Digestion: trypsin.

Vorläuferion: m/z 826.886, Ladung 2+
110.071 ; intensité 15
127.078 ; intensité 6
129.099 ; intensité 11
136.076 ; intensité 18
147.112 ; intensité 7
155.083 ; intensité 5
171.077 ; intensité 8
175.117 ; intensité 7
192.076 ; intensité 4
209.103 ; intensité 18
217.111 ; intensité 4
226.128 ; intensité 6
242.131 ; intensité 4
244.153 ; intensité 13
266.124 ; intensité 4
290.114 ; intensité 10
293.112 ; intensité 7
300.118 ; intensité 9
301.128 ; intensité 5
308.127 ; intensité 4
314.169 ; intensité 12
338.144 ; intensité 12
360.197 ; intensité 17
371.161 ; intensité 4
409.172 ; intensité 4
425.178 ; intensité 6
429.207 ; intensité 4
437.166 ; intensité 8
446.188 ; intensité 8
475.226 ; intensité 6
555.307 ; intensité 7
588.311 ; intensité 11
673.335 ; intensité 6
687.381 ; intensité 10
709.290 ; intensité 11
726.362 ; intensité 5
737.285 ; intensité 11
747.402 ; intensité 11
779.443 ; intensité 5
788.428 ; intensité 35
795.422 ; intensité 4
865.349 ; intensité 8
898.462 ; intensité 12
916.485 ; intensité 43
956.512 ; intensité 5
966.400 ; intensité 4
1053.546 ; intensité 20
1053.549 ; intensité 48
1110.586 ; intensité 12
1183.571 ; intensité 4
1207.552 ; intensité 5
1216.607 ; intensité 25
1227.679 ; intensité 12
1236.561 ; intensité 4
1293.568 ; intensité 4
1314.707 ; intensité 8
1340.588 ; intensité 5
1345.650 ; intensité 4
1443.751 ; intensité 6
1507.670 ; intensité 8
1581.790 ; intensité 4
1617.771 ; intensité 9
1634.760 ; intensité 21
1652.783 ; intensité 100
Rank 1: GSYEYHQTVLDNAR (confidence 99%)
Molecular formula: C71H105N21O25
Monoisotopic mass: 1651.7590 Da
Matched intensity: 40%
Bonds covered: 10 of 13
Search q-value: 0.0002
Precursor neutral mass: 1651.757 Da
Termini: one end was not made by the enzyme
Order taken from the database: G1-Y3, N12-A13
Assignments:
immonium H: 110.071
immonium Y: 136.076
y1: 175.117
b3-H2O: 290.114
b3: 308.127
y3: 360.197
a4: 409.172
b4: 437.166
y4: 475.226
y5: 588.311
y11(2+): 673.335
y6: 687.381
a6: 709.290
b6: 737.285
y7: 788.428
b7: 865.349
y8-H2O: 898.462
y8: 916.485
b8: 966.400
y9: 1053.546
y10: 1216.607
b11: 1293.568
y11: 1345.650